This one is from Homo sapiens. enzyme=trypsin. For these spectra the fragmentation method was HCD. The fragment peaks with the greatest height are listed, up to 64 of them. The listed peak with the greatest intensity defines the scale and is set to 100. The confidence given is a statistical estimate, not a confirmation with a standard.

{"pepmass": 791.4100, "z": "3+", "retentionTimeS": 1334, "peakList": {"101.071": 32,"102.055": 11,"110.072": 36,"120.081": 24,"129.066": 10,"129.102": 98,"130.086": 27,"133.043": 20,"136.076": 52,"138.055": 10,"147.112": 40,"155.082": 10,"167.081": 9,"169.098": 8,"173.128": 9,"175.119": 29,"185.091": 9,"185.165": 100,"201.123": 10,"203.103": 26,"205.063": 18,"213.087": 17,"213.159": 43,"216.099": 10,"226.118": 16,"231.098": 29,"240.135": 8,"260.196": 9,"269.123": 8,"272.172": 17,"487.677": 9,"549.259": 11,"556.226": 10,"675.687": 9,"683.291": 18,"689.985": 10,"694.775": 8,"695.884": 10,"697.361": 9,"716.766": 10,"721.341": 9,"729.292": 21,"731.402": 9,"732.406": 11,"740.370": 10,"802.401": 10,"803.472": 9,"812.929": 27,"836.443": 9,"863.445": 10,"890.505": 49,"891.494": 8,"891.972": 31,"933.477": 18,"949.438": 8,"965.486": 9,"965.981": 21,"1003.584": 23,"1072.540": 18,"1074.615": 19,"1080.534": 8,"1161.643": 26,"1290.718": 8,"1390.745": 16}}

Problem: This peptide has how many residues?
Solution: It contains 22 residues.

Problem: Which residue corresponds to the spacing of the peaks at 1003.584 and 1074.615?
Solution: Here the gap is 71.031, a match for alanine (A) with its residue mass of 71.037.

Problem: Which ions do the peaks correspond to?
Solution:
- imm. Q, 101.071
- imm. E, 102.055
- y(1)-H2O, 129.102
- y(1)-NH3, 130.086
- imm. Y, 136.076
- y(1), 147.112
- internal-VT-CO, 173.128
- a(2), 185.165
- internal-VT, 201.123
- internal-TE-CO, 203.103
- internal-M(+15.99)G, 205.063
- internal-TE-H2O, 213.087
- b(2), 213.159
- internal-QS, 216.099
- internal-TE, 231.098
- y(13)++, 695.884
- y(14)++, 731.402
- y(7), 803.472
- y(15)++, 812.929
- y(16)++, 863.445
- y(8), 890.505
- y(17)++, 891.972
- y(18)++, 965.486
- y(9), 1003.584
- y(10), 1074.615
- y(20)++, 1080.534
- y(11), 1161.643
- y(13), 1390.745

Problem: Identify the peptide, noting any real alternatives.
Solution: LVTEM(+15.99)GTYATQSALSSSRPTKK
Posterior probability: 99%

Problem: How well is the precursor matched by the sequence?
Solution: Expected m/z 791.4091; deviation +1.2 ppm.